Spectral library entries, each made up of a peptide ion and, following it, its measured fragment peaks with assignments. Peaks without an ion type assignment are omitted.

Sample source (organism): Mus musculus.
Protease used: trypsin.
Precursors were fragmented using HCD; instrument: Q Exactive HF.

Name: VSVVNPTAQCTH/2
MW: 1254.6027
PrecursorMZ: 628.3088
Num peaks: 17
110.071 14 Imm-H
156.077 16 y1
159.113 15 a2
169.097 53 b2-H2O
187.107 32 b2
257.125 11 y2
268.165 81 b3-H2O
286.176 39 b3
360.134 14 y3
379.167 18 y7^2
400.219 9 int. SVVN
488.193 9 y4
559.227 20 y5
660.275 14 y6
739.318 14 y7-H2O
757.328 100 y7
871.369 45 y8
Match probability: 0.99